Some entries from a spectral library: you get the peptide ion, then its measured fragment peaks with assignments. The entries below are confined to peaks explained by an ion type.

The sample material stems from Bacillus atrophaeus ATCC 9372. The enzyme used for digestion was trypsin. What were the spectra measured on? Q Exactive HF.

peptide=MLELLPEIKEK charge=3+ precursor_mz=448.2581
102.0556	63	immonium E
104.0529	466	immonium M
129.1019	254	y1-H2O
130.0858	85	y1-NH3
147.1126	124	y1
215.1382	375	internal LE-CO
217.1362	844	a2
225.1225	68	internal LE-H2O
227.1012	170	internal PE
242.1851	67	internal IK
243.1331	612	internal LE
245.1315	166	b2
258.1444	54	y2-H2O
276.1553	53	y2
340.1849	136	internal LPE
356.2167	179	internal LEL
363.2103	71	y6-H2O²⁺
372.2180	393	y6²⁺
374.1741	144	b3
404.2492	117	y3
428.7582	45	y7²⁺
468.2800	68	internal PEIK
517.3342	181	y4
646.3774	119	y5
743.4272	999	y6
856.5123	155	y7
Confidence: confident